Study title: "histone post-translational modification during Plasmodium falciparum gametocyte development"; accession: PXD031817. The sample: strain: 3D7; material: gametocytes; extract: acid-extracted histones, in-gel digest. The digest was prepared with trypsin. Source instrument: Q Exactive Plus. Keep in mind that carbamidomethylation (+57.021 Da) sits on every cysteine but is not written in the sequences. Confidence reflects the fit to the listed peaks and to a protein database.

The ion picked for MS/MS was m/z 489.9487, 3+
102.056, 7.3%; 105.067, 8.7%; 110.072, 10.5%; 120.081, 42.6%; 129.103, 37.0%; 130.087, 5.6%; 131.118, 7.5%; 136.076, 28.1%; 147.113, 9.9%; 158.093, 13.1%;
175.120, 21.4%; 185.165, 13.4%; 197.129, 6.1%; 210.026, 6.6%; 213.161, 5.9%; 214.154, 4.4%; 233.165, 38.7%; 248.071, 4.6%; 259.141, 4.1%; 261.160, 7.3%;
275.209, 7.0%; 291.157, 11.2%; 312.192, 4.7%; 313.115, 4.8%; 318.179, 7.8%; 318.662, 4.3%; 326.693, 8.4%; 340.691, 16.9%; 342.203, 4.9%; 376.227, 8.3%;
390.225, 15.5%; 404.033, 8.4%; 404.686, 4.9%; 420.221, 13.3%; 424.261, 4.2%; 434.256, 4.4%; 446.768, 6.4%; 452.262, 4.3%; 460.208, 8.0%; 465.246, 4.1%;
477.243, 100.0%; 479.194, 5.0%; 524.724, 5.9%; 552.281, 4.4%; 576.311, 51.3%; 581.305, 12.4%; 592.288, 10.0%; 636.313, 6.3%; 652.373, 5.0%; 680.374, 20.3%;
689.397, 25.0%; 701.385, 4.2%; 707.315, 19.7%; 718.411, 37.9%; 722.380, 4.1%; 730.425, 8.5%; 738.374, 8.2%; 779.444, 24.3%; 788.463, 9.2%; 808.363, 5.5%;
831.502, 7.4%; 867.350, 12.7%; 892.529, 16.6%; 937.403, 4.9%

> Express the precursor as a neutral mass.
1466.824 Da, obtained as 3 × (m/z − 1.00728).

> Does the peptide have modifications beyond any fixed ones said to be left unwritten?
No, none to report.

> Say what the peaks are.
102.056: E immonium | 110.072: H immonium | 158.093: y1-17 | 175.120: y1 | 185.165: int(VL-28) | 213.161: int(VL) | 259.141: y2-17 | 291.157: b5^2 | 340.691: b6^2 | 390.225: b7^2 | 420.221: y4 | 434.256: b4-18 | 446.768: b8^2 | 452.262: b4 | 465.246: int(VHEV) | 477.243: y5 | 576.311: y6 | 581.305: b5 | 680.374: b6 | 689.397: y7 | 779.444: b7 | 788.463: y8 | 892.529: b8

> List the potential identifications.
1) KSVHEVVLVGGSTR (confidence 0.99)

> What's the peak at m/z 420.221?
m/z 420.221 is identified as y4, representing the last 4 residues (GSTR), charge 1+.